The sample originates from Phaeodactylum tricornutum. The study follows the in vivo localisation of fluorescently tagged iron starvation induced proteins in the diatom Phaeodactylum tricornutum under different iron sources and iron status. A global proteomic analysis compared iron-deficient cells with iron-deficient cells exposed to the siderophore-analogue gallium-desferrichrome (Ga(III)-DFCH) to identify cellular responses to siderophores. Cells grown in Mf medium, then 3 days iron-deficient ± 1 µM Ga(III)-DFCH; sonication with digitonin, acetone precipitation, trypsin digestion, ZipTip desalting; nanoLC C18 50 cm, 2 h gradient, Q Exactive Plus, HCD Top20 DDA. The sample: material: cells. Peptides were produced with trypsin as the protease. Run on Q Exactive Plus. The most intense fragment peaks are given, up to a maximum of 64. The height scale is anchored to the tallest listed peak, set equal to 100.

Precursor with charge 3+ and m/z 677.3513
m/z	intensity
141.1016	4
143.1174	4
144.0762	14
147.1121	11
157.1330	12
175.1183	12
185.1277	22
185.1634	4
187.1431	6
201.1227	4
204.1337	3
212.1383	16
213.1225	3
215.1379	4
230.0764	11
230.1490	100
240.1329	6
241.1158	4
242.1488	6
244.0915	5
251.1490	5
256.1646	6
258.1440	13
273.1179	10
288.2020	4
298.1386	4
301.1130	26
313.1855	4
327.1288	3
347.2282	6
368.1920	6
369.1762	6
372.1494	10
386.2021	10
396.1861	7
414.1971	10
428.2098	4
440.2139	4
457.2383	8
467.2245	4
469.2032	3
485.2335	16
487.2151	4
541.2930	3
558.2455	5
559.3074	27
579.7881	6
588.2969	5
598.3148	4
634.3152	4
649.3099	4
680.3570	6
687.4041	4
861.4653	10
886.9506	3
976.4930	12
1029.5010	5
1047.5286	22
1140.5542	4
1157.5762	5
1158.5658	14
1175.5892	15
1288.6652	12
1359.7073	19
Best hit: [Carbamidomethyl]-SLGGDAIAIQADSSKPDSIK
Confidence: 50%
Alternative assignments: SLGGD[Carbamidomethyl]AIAIQADSSKPDSIK (15%)
The doubt is over which residue is modified.
Annotated peaks, assuming the first: 147.1121: y1, 157.1330: int. AI-CO, 185.1277: int. AI, 201.1227: int. SI, 230.0764: int. GGD, 230.1490: a2, 240.1329: b2-H2O, 242.1488: int. IQ, 244.0915: int. GDA, 256.1646: int. AIA, 258.1440: b2, 301.1130: int. GGDA, 313.1855: int. AIQ, 347.2282: y3, 428.2098: int. IQAD, 469.2032: b5-H2O, 487.2151: b5, 541.2930: y5-H2O, 558.2455: b6, 559.3074: y5, 579.7881: y11-NH3++, 588.2969: y11++, 680.3570: y13++, 687.4041: y6, 861.4653: y8, 886.9506: y18++, 976.4930: y9, 1047.5286: y10, 1157.5762: y11-H2O, 1158.5658: y11-NH3, 1175.5892: y11, 1288.6652: y12, 1359.7073: y13